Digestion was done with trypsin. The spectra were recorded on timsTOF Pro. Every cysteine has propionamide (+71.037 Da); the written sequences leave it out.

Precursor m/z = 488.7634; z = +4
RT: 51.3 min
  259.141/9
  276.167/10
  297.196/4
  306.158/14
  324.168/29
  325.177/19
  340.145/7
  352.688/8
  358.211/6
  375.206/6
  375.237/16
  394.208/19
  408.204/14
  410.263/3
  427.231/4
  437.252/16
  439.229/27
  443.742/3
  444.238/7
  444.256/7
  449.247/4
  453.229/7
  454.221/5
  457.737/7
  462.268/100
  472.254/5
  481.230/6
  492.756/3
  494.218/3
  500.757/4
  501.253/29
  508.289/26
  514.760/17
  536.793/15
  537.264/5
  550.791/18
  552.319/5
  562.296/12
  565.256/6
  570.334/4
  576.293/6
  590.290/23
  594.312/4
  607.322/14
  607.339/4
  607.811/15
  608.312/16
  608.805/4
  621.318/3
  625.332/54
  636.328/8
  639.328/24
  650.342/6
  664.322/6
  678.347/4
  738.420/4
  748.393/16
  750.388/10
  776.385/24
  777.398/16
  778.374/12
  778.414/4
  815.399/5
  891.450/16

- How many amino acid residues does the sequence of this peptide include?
  A total of 17 residues.

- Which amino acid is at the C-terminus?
  Arginine, written R.

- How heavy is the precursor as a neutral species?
  The value is 1951.024 Da, the product of (m/z − 1.00728) and 4.

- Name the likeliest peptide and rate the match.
  SVHIAMHPQVNIYSVTR
How sure: 0.99

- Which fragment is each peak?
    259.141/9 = y2-NH3
  276.167/10 = y2
  297.196/4 = ?
  306.158/14 = b3-H2O
  324.168/29 = b3
  325.177/19 = ?
  340.145/7 = internal AMH
  352.688/8 = ?
  358.211/6 = y3-NH3
  375.206/6 = ?
  375.237/16 = y3
  394.208/19 = ?
  408.204/14 = ?
  410.263/3 = ?
  427.231/4 = ?
  437.252/16 = b4
  439.229/27 = internal PQVN
  443.742/3 = ?
  444.238/7 = ?
  444.256/7 = y4-H2O
  449.247/4 = ?
  453.229/7 = internal HIAM
  454.221/5 = ?
  457.737/7 = ?
  462.268/100 = y4
  472.254/5 = ?
  481.230/6 = ?
  492.756/3 = ?
  494.218/3 = internal MHPQ
  500.757/4 = ?
  501.253/29 = b9++
  508.289/26 = b5
  514.760/17 = ?
  536.793/15 = ?
  537.264/5 = ?
  550.791/18 = b10++
  552.319/5 = internal PQVNI
  562.296/12 = ?
  565.256/6 = ?
  570.334/4 = ?
  576.293/6 = ?
  590.290/23 = ?
  594.312/4 = ?
  607.322/14 = y5-H2O
  607.339/4 = ?
  607.811/15 = b11++
  608.312/16 = y5-NH3
  608.805/4 = ?
  621.318/3 = b6-H2O
  625.332/54 = y5
  636.328/8 = ?
  639.328/24 = b6
  650.342/6 = ?
  664.322/6 = ?
  678.347/4 = ?
  738.420/4 = y6
  748.393/16 = a7
  750.388/10 = ?
  776.385/24 = b7
  777.398/16 = ?
  778.374/12 = ?
  778.414/4 = ?
  815.399/5 = ?
  891.450/16 = ?

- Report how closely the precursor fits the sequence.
  The expected m/z is 488.7597, making the error +7.5 ppm.

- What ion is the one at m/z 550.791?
  m/z 550.791 corresponds to b10++, i.e. the first 10 residues (SVHIAMHPQV), charge 2+.

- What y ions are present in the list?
  y2, y3, y4, y5 and y6.